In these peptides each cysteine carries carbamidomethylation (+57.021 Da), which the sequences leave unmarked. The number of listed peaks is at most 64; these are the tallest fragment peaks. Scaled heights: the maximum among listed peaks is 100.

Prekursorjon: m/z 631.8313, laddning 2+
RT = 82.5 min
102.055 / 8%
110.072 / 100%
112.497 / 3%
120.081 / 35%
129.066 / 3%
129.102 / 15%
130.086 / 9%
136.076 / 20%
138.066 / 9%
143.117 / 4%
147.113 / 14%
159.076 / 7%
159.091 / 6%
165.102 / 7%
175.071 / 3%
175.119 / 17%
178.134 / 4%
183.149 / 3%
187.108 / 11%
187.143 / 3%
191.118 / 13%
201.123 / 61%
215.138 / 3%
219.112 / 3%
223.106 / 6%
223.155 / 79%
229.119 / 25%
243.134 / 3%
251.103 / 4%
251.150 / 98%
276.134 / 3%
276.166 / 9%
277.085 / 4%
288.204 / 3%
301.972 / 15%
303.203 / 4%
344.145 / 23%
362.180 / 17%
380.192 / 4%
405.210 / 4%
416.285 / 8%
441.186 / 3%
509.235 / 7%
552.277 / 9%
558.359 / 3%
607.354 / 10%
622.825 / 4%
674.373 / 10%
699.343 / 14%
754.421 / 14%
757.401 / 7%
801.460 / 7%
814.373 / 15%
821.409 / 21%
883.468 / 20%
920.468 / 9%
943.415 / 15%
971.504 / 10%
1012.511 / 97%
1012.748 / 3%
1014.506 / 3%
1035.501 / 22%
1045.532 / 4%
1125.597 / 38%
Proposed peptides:
1) HLEEFATFLR 99%
Molecular formula: C59H87N15O16; Theoretical neutral mass: 1261.6455 Da; Mass error: +2.0 ppm; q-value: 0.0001; Residues whose order the peaks leave open: A6-F8
Assignments: 110.07 -> immonium H | 251.15 -> b2 | 1012.51 -> y8 | 223.16 -> a2 | 1125.60 -> y9 | 120.08 -> immonium F | 883.47 -> y7 | 175.12 -> y1 | 362.18 -> b3-H2O | 754.42 -> y6 | 191.12 -> int. FA-CO | 607.35 -> y5 | 102.06 -> immonium E | 509.24 -> b4 | 622.83 -> parent-H2O++ | 380.19 -> b3 | 243.13 -> int. LE | 215.14 -> int. LE-CO | 219.11 -> int. FA | 288.20 -> y2
Further peaks fit a co-eluting peptide: SSM(ox)EDFFETR, 2+, precursor 632.76. Ions: 175.07 -> b2 | 276.17 -> y2 | 405.21 -> y3 | 552.28 -> y4 | 699.34 -> y5 | 814.37 -> y6 | 943.42 -> y7

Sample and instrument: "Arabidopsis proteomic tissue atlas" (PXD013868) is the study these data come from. Sampled organism(s): Arabidopsis thaliana. The sample: strain: Columbia-0; genotype: wild type. The proteins underwent trypsin digestion. Acquisition: HCD on Q Exactive HF.